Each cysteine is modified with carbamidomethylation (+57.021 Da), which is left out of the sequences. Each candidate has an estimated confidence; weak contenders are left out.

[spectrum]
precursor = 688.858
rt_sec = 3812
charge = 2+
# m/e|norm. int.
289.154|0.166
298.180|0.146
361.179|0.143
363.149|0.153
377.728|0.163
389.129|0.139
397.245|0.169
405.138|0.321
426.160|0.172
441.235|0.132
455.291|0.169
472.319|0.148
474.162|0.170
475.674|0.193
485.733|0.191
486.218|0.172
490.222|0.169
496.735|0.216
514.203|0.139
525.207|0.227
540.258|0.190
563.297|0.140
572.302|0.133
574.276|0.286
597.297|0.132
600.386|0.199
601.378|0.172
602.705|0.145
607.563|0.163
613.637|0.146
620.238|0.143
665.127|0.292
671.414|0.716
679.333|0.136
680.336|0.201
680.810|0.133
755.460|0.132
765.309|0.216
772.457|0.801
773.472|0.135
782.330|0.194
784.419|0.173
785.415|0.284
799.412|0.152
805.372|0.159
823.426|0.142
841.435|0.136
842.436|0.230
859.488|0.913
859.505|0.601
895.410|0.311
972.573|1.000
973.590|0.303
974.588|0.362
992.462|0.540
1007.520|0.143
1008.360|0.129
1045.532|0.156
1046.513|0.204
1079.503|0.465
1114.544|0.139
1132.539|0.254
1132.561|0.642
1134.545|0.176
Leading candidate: DASMLSTAQALLR (99%)
PTMs: none
Chemical formula: C57H101N17O20S
Matched intensity: 27%
Bond coverage: 6 of 12
Measured neutral mass: 1375.701 Da
Annotation: 972.573 [y9]; 772.457 [y7]; 671.414 [y6]; 859.505 [y8]; 405.138 [b4]; 680.336 [parent-NH3++]; 600.386 [y5]; 455.291 [y4-NH3]; 377.728 [y7-H2O++]; 472.319 [y4]

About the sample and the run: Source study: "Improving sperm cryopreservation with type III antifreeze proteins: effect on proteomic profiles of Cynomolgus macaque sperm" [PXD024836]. Conditions of this sample: organism: Macaca fascicularis; material: sperm. Proteolysis: trypsin. What were the spectra measured on? timsTOF Pro.